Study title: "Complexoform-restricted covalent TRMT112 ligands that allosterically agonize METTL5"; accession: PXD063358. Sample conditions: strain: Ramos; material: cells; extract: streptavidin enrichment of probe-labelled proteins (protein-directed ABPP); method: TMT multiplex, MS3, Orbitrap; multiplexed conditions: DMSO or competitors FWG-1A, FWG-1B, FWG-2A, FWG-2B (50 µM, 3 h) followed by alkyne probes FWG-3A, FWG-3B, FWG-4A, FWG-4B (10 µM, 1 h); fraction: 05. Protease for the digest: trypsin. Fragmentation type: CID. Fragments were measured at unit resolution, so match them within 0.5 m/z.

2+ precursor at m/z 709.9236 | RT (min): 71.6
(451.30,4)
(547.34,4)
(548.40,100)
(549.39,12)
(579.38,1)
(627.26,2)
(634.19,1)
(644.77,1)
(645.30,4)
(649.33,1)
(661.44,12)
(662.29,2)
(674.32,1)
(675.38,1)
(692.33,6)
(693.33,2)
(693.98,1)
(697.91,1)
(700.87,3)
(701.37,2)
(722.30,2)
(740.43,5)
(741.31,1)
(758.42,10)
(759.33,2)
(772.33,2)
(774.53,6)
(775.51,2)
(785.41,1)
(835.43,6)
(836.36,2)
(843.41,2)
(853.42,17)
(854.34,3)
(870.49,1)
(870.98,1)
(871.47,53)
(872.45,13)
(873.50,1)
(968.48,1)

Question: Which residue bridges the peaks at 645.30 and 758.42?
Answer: It works out to 113.12, which fits leucine or isoleucine (L/I) (residue mass 113.08).

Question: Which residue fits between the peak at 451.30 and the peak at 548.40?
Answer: Observed 97.10, residue mass 97.05, matched to proline (P).

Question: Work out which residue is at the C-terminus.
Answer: Lysine, symbol K.

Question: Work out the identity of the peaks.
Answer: 451.30 -> y1; 548.40 -> y2; 549.39 -> y2 isotope; 645.30 -> b6; 661.44 -> y3; 662.29 -> y3 isotope; 700.87 -> precursor-H2O++; 740.43 -> b7-H2O; 741.31 -> b7-H2O isotope; 758.42 -> b7; 759.33 -> b7 isotope; 774.53 -> y4; 775.51 -> y4 isotope; 853.42 -> b8-H2O; 854.34 -> b8-H2O isotope; 871.47 -> b8; 872.45 -> b8 isotope

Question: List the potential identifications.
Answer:
#1 STEVEVLLPK(+304.21) - 99%

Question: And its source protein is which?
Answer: Serpin B9 (SERPINB9, P50453), residues 262 to 271.

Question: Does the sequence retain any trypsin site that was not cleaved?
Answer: Zero missed sites.